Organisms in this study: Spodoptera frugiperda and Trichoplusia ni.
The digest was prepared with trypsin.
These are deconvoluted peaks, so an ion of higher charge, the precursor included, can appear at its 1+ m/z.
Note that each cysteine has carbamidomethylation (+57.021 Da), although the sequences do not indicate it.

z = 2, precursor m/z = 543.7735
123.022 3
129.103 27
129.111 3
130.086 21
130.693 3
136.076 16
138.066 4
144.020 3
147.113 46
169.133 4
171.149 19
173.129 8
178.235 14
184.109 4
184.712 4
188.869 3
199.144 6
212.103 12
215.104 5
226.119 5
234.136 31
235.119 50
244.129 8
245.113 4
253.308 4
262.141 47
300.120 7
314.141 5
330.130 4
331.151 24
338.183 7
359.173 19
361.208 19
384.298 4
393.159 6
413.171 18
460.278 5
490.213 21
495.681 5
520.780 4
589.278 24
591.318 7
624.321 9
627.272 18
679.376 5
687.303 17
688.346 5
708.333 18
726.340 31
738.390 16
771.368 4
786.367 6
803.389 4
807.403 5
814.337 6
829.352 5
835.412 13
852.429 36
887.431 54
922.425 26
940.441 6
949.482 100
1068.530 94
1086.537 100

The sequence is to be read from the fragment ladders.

The precursor ion (m/z 543.7735, charge 2+) has a neutral mass of 1085.532 Da.

y series from the C-terminal end, starting value H2O + H+ (19.018):
y1 147.113: +128.095 = K
y2 262.141: +115.028 = D
y3 361.208: +99.067 = V
y4 460.278: +99.070 = V
y5 591.318: +131.040 = M
y6 738.390: +147.072 = F
y7 852.429: +114.039 = N
y8 949.482: +97.053 = P
Delta mass, final y ion to intact peptide (MH+): 137.06 = H

The b ladder begins at 1.007 (a proton) and is read from the N-terminus:
b2 235.119: +234.112 = maybe A + Y, or F + S, or H + P; order not shown
b? 627.272: +392.153 = residues not identified by this step
b? 726.340: +99.068 = V
b? 940.441: +214.101 = maybe D + V; order not shown
From the final b ion to the full peptide (MH+, water subtracted): 128.09 = K

Spectrum assigned to HPNFMVVDK (calc. 1085.533 Da).

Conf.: near certain, 99%
Peaks accounted for:
- y1-H2O, 129.103
- y1-NH3, 130.086
- y1, 147.113
- internal-VV-CO, 171.149
- internal-PN-CO, 184.109
- internal-VV, 199.144
- internal-PN, 212.103
- internal-VD, 215.104
- b2, 235.119
- y2-H2O, 244.129
- y2-NH3, 245.113
- y2, 262.141
- b5++, 314.141
- b3-H2O, 331.151
- internal-PNF, 359.173
- y3, 361.208
- internal-NFM, 393.159
- y4, 460.278
- internal-PNFM, 490.213
- internal-PNFMV, 589.278
- y5, 591.318
- b5, 627.272
- internal-PNFMVV, 688.346
- b6-H2O, 708.333
- b6, 726.340
- y6, 738.390
- b7-H2O, 807.403
- y7, 852.429
- b8-H2O, 922.425
- b8, 940.441
- y8, 949.482
- precursor, 1086.537